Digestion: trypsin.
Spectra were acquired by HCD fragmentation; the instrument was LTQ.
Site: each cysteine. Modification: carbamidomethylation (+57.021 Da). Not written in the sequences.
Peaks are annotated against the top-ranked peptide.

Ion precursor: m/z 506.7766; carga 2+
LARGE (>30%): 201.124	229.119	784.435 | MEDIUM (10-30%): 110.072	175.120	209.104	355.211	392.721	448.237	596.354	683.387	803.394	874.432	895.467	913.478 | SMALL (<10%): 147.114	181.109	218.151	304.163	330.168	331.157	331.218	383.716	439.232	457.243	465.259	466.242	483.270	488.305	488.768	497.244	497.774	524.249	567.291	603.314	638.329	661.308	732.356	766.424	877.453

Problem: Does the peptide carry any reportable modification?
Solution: Nope.

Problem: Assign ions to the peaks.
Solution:
110.07: imm H
147.11: y1
181.11: int. HA-CO
201.12: a2
209.10: int. HA
218.15: y2
229.12: b2
330.17: b3
355.21: y3
383.72: y7-H2O^2
392.72: y7^2
448.24: y8-H2O^2
457.24: y8^2
465.26: y4-H2O
466.24: y4-NH3
483.27: y4
497.77: prec-H2O^2
596.35: y5
683.39: y6
766.42: y7-H2O
784.44: y7
895.47: y8-H2O
913.48: y8

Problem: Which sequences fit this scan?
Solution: {"VETSLQHAK": 0.99}